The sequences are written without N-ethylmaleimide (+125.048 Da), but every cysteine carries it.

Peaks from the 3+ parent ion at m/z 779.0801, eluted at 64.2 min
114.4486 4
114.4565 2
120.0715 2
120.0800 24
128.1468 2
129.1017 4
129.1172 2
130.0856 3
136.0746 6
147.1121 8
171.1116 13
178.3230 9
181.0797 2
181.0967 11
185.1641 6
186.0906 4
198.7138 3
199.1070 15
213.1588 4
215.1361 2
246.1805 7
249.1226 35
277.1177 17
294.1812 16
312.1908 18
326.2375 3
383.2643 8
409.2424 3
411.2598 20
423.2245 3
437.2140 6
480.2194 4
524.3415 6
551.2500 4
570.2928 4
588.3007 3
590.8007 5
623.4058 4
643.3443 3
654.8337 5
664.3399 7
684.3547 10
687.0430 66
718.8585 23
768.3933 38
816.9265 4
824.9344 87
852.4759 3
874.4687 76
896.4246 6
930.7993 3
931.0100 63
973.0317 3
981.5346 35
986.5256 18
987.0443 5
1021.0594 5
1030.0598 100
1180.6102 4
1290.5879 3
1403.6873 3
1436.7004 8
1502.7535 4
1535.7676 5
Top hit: FEPTLVIVQQGARPDSSTYVK
Confidence in the match: very high, 99%
Modifications: none
Formula: C105H167N27O33
Theoretical neutral mass: 2334.2220 Da
Error: -1.5 ppm
Share of listed intensity explained: 85%
Order not fixed by the main ion series: F1-E2, G11-D15, S16-T18
Ions assigned: 1030.0598 y19^2+ | 824.9344 y15^2+ | 874.4687 y16^2+ | 687.0430 y19^3+ | 931.0100 y17^2+ | 768.3933 y14^2+ | 981.5346 y18^2+ | 249.1226 a2 | 120.0800 F immonium | 718.8585 y13^2+ | 411.2598 internal-PTLV | 312.1908 internal-PTL | 277.1177 b2 | 294.1812 internal-PTL-H2O | 199.1070 internal-PT | 171.1116 internal-PT-CO | 181.0967 internal-PT-H2O | 684.3547 y6 | 147.1121 y1 | 1436.7004 y13 | 246.1805 y2 | 524.3415 internal-PTLVI | 136.0746 Y immonium | 185.1641 internal-LV-CO | 1535.7676 y14 | 590.8007 y11^2+ | 654.8337 y12^2+ | 1021.0594 y19-H2O^2+ | 129.1017 y1-H2O | 213.1588 internal-LV | 570.2928 b5-H2O | 130.0856 y1-NH3 | 409.2424 y3 | 588.3007 b5

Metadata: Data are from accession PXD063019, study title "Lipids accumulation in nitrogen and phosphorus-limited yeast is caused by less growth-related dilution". Organisms in this study: Yarrowia lipolytica and Rhodotorula toruloides. The sample: strain: IFO0880; material: cells; method: label-free data-dependent acquisition, Orbitrap Fusion Lumos. Protein digestion was performed with trypsin. Dissociation method: HCD.